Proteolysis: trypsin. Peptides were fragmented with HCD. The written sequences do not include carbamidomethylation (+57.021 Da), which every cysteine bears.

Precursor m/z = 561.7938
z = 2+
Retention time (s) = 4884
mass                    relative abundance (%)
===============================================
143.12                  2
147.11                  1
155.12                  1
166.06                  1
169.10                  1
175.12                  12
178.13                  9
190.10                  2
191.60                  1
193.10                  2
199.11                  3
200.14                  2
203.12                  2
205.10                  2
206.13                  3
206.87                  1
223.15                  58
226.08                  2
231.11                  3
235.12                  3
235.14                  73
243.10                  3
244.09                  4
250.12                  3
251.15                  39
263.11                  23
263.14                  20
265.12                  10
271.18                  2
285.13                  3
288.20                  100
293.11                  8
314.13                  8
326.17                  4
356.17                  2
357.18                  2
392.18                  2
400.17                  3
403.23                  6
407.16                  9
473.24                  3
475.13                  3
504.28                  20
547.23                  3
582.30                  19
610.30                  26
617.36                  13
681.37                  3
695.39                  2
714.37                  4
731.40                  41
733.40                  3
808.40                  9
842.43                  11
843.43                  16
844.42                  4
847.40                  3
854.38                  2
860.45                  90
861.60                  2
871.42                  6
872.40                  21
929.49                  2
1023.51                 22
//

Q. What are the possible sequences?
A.
1. VYENLTDIR - 0.99

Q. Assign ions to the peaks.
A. y1 = 175.12; int. EN-H2O = 226.08; a2 = 235.14; int. EN = 244.09; b2 = 263.14; int. YE-CO = 265.12; y2-NH3 = 271.18; y2 = 288.20; int. YE = 293.11; int. ENL = 357.18; b3 = 392.18; y3 = 403.23; int. YEN = 407.16; y4 = 504.28; y5 = 617.36; y6-NH3 = 714.37; y6 = 731.40; y7-H2O = 842.43; y7 = 860.45; y8 = 1023.51

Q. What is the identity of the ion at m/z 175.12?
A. The peak at m/z 175.12 is the ion y1, which here means the last residue (R), charge 1+.

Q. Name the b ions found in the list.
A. b2 and b3.